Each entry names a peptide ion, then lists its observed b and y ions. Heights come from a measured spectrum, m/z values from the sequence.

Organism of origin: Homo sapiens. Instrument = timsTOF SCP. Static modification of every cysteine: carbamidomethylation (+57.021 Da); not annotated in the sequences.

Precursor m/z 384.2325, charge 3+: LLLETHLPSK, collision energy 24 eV
331.198 100 y(3)
340.259 31 b(3)
341.698 66 y(6)++
444.282 34 y(4)
462.761 61 y(8)++
519.303 61 y(9)++
811.431 34 y(7)
924.515 11 y(8)

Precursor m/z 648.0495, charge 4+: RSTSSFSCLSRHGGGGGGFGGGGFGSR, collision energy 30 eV
519.252 77 b(5)
523.262 37 y(5)
580.284 61 y(6)
592.266 100 y(15)++
637.305 93 y(7)
666.321 48 b(6)
694.327 74 y(8)
817.876 96 b(16)++
962.435 11 y(21)++

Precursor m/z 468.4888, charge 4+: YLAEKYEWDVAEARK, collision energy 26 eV
337.203 69 y(6)++
348.192 68 b(3)
374.251 61 y(3)
487.756 93 y(8)++
503.294 76 y(4)
574.331 100 y(5)
605.329 52 b(5)
673.399 66 y(6)
762.378 67 y(12)++
788.426 18 y(7)
797.897 63 y(13)++
897.435 69 b(7)
974.505 54 y(8)

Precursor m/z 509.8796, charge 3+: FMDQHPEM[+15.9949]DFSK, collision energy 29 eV
381.213 19 y(3)
394.143 57 b(3)
496.240 45 y(4)
567.748 37 y(9)++
625.261 65 y(10)++
643.276 51 y(5)
659.261 92 b(5)
690.782 100 y(11)++
691.263 65 b(11)++
756.313 49 b(6)
772.318 29 y(6)
869.371 50 y(7)
1006.430 48 y(8)
1147.418 51 b(9)

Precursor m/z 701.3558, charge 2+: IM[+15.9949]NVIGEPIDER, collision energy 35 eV
261.127 39 b(2)
304.162 36 y(2)
375.170 72 b(3)
419.188 18 y(3)
474.238 54 b(4)
532.273 19 y(4)
587.322 12 b(5)
629.325 100 y(5)
758.368 31 y(6)
773.386 24 b(7)
815.389 71 y(7)
870.439 21 b(8)
928.473 54 y(8)
1027.542 19 y(9)
1141.585 37 y(10)
1288.620 25 y(11)

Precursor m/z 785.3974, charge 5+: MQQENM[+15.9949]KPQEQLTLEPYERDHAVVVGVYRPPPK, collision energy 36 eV
260.106 51 b(2)
388.165 35 b(3)
428.756 89 y(7)++
438.271 37 y(4)
457.266 57 y(8)++
709.917 60 y(13)++
757.436 100 y(6)
856.504 47 y(7)
858.408 43 b(14)++
906.381 13 b(7)
913.525 48 y(8)
1003.434 38 b(8)
1012.594 65 y(9)
1040.060 44 y(18)++

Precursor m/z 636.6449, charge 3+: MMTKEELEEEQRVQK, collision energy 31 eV
263.088 63 b(2)
496.725 61 b(8)++
523.267 78 y(8)++
530.341 45 y(4)
621.273 70 b(5)
658.399 88 y(5)
708.852 96 y(11)++
750.316 50 b(6)
772.899 89 y(12)++
787.442 62 y(6)
823.423 100 y(13)++
881.411 54 b(14)++
916.485 96 y(7)
1045.527 42 y(8)
1158.611 90 y(9)

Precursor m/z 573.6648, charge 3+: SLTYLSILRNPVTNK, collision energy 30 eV
201.123 74 b(2)
302.171 79 b(3)
362.203 76 y(3)
471.280 65 y(8)++
558.325 21 y(5)
571.338 74 y(10)++
578.318 49 b(5)
627.880 100 y(11)++
672.367 37 y(6)
679.396 37 b(12)++
709.412 93 y(12)++
759.936 68 y(13)++
828.469 58 y(7)
1141.669 40 y(10)

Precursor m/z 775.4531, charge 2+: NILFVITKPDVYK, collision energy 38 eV
228.134 38 b(2)
310.176 78 y(2)
341.218 100 b(3)
409.245 17 y(3)
488.287 41 b(4)
587.355 46 b(5)
621.324 53 y(5)
700.439 39 b(6)
749.419 36 y(6)
801.487 40 b(7)
850.467 52 y(7)
963.551 36 y(8)
1062.619 29 y(9)
1209.688 16 y(10)
1322.772 39 y(11)

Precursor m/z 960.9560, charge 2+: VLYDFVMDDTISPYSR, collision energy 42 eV
376.223 40 b(3)
491.250 45 b(4)
522.267 100 y(4)
609.299 71 y(5)
638.318 42 b(5)
722.383 14 y(6)
737.387 59 b(6)
823.431 60 y(7)
868.427 38 b(7)
938.458 45 y(8)
983.454 31 b(8)
1053.485 38 y(9)
1184.525 70 y(10)
1199.529 62 b(10)

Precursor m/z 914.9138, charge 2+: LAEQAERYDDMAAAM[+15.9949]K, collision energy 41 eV
436.222 14 y(4)
442.230 100 b(4)
507.260 84 y(5)
638.300 84 y(6)
753.327 72 y(7)
868.354 57 y(8)
1076.501 51 b(9)
1191.528 30 b(10)